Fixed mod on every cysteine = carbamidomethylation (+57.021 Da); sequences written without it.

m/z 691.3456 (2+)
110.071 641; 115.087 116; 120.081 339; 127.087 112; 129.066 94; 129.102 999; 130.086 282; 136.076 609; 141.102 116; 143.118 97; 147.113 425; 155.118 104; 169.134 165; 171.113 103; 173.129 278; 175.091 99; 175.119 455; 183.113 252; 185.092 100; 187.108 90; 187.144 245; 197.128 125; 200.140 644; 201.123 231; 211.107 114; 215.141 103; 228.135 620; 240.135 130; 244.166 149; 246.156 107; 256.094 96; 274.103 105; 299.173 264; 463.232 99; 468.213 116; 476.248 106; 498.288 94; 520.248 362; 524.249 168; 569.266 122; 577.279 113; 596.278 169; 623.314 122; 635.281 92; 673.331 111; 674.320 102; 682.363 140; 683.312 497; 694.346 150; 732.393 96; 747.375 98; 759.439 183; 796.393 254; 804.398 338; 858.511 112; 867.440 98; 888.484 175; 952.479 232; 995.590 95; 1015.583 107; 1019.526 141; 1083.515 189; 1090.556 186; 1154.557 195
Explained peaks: 147.113 -> y1; 468.213 -> y4; 569.266 -> y5; 796.393 -> y7; 952.479 -> y9; 1083.515 -> y10; 1154.557 -> y11; 228.135 -> b2; 299.173 -> b3; 129.102 -> y1-H2O; 130.086 -> y1-NH3; 732.393 -> y7-CH4SO; 888.484 -> y9-CH4SO; 1019.526 -> y10-CH4SO; 1090.556 -> y11-CH4SO; 211.107 -> b2-NH3; 200.140 -> a2
Likeliest peptide: NLAMGVNLTSM(+15.99)SK (prob. 0.98)
Monoisotopic mass: 1380.6741 Da
Error: +1.8 ppm
Share of listed intensity explained: 38%
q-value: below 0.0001
From protein: Proliferating cell nuclear antigen (PCNA, P12004)
Residues: 65-77

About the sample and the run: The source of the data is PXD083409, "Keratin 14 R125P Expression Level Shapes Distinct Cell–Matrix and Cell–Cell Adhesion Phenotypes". The sample was obtained from Homo sapiens. Conditions of this sample: material: integrin adhesion complexes from keratinocytes; time: 72 h culture; extract: DTBP-crosslinked integrin adhesion complex isolation, in-gel trypsin digestion. Proteins were digested with trypsin. Tandem mass spectra were obtained on Q Exactive HF.